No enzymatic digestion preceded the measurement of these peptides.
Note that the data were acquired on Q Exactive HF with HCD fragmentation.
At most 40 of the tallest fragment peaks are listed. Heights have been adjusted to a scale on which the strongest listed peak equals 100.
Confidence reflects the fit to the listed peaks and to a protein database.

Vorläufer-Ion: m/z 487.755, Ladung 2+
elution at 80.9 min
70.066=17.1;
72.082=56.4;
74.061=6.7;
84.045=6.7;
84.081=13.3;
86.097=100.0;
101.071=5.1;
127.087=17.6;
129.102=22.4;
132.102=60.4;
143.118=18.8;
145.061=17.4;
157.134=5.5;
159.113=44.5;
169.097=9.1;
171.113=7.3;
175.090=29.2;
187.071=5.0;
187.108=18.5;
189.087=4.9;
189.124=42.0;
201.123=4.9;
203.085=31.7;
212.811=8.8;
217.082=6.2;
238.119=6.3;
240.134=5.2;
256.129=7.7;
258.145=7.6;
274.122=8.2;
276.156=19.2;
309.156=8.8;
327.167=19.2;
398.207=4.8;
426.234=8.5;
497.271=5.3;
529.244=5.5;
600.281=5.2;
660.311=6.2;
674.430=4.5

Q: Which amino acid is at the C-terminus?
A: Leucine or isoleucine (L/I)

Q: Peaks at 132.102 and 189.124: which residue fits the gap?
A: Taking the difference yields 57.022, in agreement with glycine (G), residue mass 57.021.

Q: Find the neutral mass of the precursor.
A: The expression (m/z − 1.00728) × 2 evaluates to 973.495 Da.

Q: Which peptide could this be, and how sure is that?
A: AMAPASAVSGL (confidence 0.99)

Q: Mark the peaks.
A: {"P immonium": 70.066, "V immonium": 72.082, "L/I immonium": 86.097, "y1+": 132.102, "internal SG": 145.061, "internal VS-CO": 159.113, "internal AP": 169.097, "y2-H2O+": 171.113, "a2+": 175.090, "internal VS": 187.108, "y2+": 189.124, "b2+": 203.085, "internal PAS-H2O": 238.119, "internal APA": 240.134, "internal PAS": 256.129, "y3-H2O+": 258.145, "b3+": 274.122, "y3+": 276.156, "internal APAS": 327.167, "internal PASAV": 426.234, "b6+": 529.244, "b7+": 600.281}